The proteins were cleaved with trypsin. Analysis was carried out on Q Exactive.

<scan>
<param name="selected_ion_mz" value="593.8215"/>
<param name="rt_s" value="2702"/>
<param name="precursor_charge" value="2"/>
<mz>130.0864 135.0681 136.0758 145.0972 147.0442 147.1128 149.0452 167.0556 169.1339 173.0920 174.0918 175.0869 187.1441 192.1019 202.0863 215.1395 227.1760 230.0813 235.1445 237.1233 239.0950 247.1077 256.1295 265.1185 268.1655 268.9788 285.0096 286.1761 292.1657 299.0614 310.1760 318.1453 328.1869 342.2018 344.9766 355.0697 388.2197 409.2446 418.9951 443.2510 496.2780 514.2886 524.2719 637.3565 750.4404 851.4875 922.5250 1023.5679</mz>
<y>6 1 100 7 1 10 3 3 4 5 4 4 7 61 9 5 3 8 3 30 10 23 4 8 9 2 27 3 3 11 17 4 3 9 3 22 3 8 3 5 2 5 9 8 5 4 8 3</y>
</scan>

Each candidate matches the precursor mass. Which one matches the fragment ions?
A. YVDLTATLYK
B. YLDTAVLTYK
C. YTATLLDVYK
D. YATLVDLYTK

Option C: YTATLLDVYK. Matched ions (b and y): 3 for A, 3 for B, 10 for C and 3 for D.

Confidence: very high
Peak annotations: 136.08 Y immonium, 237.12 a2, 247.11 b2-H2O, 310.18 y2, 147.11 y1, 342.20 int(LLD), 268.17 int(ATL-H2O), 524.27 y4, 265.12 b2, 409.24 y3, 922.53 y8, 637.36 y5, 145.10 int(TA-CO), 187.14 int(TL-CO), 130.09 y1-NH3, 215.14 int(TL), 173.09 int(TA), 443.25 int(TLLD), 750.44 y6, 851.49 y7, 318.15 b3-H2O, 286.18 int(ATL), 328.19 int(LDV), 292.17 y2-H2O, 227.18 int(LL), 1023.57 y9